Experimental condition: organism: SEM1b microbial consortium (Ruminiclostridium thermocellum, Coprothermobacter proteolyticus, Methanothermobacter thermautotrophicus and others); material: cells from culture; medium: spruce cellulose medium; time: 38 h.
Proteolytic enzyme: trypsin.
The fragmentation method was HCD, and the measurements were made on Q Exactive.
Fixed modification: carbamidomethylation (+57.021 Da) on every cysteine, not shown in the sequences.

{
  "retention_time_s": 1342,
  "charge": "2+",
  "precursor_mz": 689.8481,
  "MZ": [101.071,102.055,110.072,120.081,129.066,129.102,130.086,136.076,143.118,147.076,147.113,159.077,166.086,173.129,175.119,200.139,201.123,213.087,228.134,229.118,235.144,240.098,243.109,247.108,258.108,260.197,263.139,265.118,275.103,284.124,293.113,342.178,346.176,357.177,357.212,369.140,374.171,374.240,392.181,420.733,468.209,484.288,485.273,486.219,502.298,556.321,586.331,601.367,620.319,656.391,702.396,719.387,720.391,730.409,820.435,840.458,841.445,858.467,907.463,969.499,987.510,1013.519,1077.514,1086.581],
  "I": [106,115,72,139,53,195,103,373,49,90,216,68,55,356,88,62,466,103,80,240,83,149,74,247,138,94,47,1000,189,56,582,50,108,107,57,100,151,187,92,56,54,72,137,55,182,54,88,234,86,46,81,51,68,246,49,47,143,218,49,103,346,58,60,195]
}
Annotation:
* 265.118 = a2
* 293.113 = b2
* 201.123 = internal VE-CO
* 136.076 = immonium Y
* 987.510 = y8
* 730.409 = y6
* 229.118 = internal VE
* 601.367 = y5
* 858.467 = y7
* 147.113 = y1
* 1086.581 = y9
* 129.102 = y1-H2O
* 275.103 = b2-H2O
* 374.240 = y3
* 502.298 = y4
* 374.171 = b3-H2O
* 240.098 = internal EQ-H2O
* 841.445 = y7-NH3
* 258.108 = internal EQ
* 485.273 = y4-NH3
* 102.055 = a1
* 357.177 = internal VEQ
* 101.071 = immonium Q
* 969.499 = y8-H2O
* 130.086 = y1-NH3
* 260.197 = y2
* 392.181 = b3
* 235.144 = internal YV-CO
* 228.134 = internal VQ
* 243.109 = internal QN
* 484.288 = y4-H2O
* 200.139 = internal VQ-CO
* 357.212 = y3-NH3
* 420.733 = y7-H2O(2+)
* 486.219 = internal VEQE
* 342.178 = internal VQN
* 840.458 = y7-H2O
* 263.139 = internal YV
Best hit: EYVEQEVQNLK
Match confidence: almost certain, 99%
PTMs: none
Elemental formula: C60H95N15O22
Theoretical neutral mass: 1377.6776 Da
Intensity explained: 75%
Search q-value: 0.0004
Protein: Peptidase M16 domain protein (Cthe_0986, A3DE39)
Position in protein: 138-148
Measured neutral mass: 1377.682 Da